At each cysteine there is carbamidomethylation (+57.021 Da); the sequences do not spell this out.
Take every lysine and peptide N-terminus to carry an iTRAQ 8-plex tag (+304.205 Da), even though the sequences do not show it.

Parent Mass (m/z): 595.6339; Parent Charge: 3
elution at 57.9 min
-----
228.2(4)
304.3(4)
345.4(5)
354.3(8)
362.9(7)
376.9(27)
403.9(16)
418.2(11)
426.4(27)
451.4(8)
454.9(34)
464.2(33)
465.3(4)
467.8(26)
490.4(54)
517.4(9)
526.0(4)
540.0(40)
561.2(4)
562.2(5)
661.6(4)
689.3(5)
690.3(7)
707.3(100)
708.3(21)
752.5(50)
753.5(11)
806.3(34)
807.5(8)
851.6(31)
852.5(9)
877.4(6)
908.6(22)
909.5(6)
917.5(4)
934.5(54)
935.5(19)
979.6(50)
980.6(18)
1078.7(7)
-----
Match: LGNYVGAVQDCER (0.99)
Modified residues: only the fixed ones
Chemical formula: C68[13C]7H121N22[15N]O25S
Theoretical neutral mass: 1783.8830 Da
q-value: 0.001
Source protein: Small glutamine-rich tetratricopeptide repeat-containing protein alpha (Sgta, O70593)
Position in protein: 138-150
Order not fixed by the main ion series: G2-Y4, Q9-D10, E12-R13
What each peak is:
-----
228.2(4) <?>
304.3(4) <y2>
345.4(5) <?>
354.3(8) <y5(2+)>
362.9(7) <?>
376.9(27) <b4(2+)>
403.9(16) <y6(2+)>
418.2(11) <b1>
426.4(27) <b5(2+)>
451.4(8) <?>
454.9(34) <b6(2+)>
464.2(33) <y3>
465.3(4) <y3+i>
467.8(26) <y8(2+)>
490.4(54) <b7(2+)>
517.4(9) <y9(2+)>
526.0(4) <?>
540.0(40) <b8(2+)>
561.2(4) <y4-18>
562.2(5) <y4-17>
661.6(4) <b10(2+)>
689.3(5) <y5-18>
690.3(7) <y5-17>
707.3(100) <y5>
708.3(21) <y5+i>
752.5(50) <b4>
753.5(11) <b4+i>
806.3(34) <y6>
807.5(8) <y6+i>
851.6(31) <b5>
852.5(9) <b5+i>
877.4(6) <y7>
908.6(22) <b6>
909.5(6) <b6+i>
917.5(4) <y8-17>
934.5(54) <y8>
935.5(19) <y8+i>
979.6(50) <b7>
980.6(18) <b7+i>
1078.7(7) <b8>
-----

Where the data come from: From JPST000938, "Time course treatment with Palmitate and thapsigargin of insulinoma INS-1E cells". The sample comes from Rattus rattus. Conditions of this sample: material: INS-1E insulinoma cells; strain: INS-1E. Proteolysis was carried out with trypsin. Spectra were acquired by CID fragmentation; the instrument was LTQ Orbitrap Velos. Fragment m/z values are accurate only to about 0.5.